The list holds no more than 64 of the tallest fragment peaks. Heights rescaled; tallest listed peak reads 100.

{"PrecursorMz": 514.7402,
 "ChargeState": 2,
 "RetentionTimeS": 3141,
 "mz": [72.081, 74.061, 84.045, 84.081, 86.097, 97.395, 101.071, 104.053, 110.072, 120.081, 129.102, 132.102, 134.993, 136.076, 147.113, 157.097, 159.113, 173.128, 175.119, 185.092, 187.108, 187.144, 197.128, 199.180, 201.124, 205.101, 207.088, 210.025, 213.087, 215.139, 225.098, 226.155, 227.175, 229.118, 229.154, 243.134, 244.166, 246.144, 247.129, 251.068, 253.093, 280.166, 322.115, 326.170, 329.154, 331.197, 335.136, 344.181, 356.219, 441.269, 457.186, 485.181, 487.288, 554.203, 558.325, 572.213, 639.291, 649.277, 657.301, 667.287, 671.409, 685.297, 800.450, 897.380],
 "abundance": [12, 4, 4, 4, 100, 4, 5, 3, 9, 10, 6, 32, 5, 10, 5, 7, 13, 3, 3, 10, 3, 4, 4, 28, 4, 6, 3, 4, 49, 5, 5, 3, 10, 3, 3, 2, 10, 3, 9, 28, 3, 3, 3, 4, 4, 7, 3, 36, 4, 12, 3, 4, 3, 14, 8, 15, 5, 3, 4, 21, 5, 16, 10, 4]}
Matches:
#1 TMDHSIPDL (0.99)
Share of listed intensity explained: 58%
Backbone bonds with an ion: 5 of 8
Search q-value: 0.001
Explained peaks: y1+ (132.102) | y2+ (247.129) | y3+ (344.181) | b4+ (485.181) | b5+ (572.213) | b6+ (685.297) | b8+ (897.380) | y2-H2O+ (229.118) | y3-H2O+ (326.170) | b5-H2O+ (554.203) | b6-H2O+ (667.287) | a1+ (74.061) | a2+ (205.101) | a4+ (457.186) | a6+ (657.301) | SI-CO internal (173.128) | PD-CO internal (185.092) | SI internal (201.124) | HS-H2O internal (207.088) | PD internal (213.087) | HS internal (225.098) | DH internal (253.093) | immonium L/I (86.097) | immonium M (104.053) | immonium H (110.072)

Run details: Sample: Porites lobata. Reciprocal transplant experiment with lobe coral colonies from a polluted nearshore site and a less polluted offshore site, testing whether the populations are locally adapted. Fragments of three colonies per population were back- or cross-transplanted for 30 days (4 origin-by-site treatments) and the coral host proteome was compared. The sample: material: coral fragment; extract: host S9 post-mitochondrial protein fraction, tryptic digest. Digested with trypsin. How were the spectra acquired? On Q Exactive, using HCD.